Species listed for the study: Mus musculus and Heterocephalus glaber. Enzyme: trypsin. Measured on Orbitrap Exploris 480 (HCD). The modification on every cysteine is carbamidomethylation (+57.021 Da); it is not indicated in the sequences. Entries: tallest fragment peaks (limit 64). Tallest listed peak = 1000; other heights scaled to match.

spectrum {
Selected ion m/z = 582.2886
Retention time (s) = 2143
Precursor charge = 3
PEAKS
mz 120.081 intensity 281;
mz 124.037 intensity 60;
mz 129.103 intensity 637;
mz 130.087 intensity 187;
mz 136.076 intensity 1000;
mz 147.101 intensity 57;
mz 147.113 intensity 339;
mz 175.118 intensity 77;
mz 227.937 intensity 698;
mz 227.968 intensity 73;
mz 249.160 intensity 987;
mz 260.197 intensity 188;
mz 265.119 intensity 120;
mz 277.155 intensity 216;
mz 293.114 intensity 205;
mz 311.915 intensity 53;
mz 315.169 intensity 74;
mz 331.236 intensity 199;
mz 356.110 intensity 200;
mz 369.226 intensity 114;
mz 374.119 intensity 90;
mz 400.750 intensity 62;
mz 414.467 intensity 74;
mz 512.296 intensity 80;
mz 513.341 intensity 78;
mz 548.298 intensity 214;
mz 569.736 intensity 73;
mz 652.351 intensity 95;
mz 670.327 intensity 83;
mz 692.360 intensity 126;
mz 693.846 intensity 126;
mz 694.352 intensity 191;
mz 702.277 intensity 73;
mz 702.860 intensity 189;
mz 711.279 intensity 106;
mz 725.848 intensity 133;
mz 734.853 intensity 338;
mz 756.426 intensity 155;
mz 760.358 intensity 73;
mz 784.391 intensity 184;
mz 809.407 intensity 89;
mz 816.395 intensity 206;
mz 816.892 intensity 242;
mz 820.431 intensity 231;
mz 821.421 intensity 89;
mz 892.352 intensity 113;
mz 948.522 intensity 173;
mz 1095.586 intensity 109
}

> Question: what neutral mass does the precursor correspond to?
1743.844 Da = 3 × (m/z − 1.00728).

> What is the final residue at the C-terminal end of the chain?
Lysine, K.

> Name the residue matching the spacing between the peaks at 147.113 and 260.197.
That is a gap of 113.084, so it matches leucine or isoleucine (L/I) (residue mass 113.084).

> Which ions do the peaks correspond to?
120.081,Imm-F
129.103,y1-H2O
130.087,y1-NH3
136.076,Imm-Y
147.113,y1
249.160,a2
260.197,y2
265.119,internal YE-CO
277.155,b2
293.114,internal YE
331.236,y3
356.110,internal EED-H2O
374.119,internal EED
513.341,y5-CH4SO
548.298,y9²⁺
670.327,y11²⁺
692.360,y6
702.860,y12-CH4SO²⁺
725.848,y12-H2O²⁺
734.853,y12²⁺
756.426,y7-CH4SO
784.391,y13-CH4SO²⁺
816.395,y13²⁺
816.892,y13²⁺+i
820.431,y7
948.522,y8
1095.586,y9

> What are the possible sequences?
LYEEDFKQDM[Oxidation]VALK - very high